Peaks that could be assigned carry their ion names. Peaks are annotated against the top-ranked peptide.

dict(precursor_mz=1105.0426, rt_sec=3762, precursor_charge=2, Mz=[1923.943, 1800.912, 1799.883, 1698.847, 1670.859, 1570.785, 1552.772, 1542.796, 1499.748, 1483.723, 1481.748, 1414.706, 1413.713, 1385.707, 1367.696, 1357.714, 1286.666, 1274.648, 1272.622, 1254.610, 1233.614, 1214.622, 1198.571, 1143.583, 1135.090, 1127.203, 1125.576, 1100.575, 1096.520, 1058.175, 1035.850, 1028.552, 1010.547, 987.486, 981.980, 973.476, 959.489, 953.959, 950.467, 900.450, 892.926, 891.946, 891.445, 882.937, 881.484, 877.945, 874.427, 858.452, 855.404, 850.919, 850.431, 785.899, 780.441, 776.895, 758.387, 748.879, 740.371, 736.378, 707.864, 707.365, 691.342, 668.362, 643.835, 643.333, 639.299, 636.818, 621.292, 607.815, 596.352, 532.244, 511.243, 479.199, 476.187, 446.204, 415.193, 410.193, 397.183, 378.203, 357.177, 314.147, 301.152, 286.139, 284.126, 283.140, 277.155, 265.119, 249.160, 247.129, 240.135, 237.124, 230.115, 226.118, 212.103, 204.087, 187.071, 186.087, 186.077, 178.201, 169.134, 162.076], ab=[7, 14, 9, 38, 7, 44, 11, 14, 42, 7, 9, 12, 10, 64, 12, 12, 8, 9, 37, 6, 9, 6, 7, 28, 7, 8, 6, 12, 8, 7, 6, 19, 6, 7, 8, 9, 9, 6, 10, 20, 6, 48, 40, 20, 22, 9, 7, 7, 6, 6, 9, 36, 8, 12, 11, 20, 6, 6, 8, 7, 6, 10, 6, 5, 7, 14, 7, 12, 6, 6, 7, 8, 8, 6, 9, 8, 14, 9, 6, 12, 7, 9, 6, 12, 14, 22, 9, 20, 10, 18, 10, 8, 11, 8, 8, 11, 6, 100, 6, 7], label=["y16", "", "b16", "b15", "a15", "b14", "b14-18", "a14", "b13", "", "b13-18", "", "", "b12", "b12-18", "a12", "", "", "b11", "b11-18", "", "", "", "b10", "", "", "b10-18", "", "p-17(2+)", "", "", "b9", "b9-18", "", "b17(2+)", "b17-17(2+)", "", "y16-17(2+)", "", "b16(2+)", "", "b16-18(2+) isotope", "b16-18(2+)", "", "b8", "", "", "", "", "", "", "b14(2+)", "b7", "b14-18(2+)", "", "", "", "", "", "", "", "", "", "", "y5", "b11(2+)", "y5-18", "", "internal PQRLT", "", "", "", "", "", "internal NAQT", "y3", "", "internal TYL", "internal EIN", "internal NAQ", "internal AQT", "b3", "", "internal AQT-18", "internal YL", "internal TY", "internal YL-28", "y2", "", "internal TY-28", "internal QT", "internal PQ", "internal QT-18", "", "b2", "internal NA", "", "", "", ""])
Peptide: EGVPQRLTFDEINAQTYLD, 0.99
Mods: none
Elemental formula: C97H149N25O34
Calculated monoisotopic mass: 2208.0699 Da
Mass error: +0.3 ppm
Share of listed intensity explained: 62%
Bond coverage: 13 of 18
Precursor neutral mass: 2208.071 Da
Order not shown by the fragments: E1-G2, P4-L7, L18-D19

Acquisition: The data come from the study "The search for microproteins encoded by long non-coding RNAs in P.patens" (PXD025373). Species of origin: Physcomitrium patens. Sample details: material: gametophore; extract: endogenous peptides. The analysis was done without digesting the sample with a protease. Fragmentation was carried out by HCD, with Q Exactive HF as the instrument.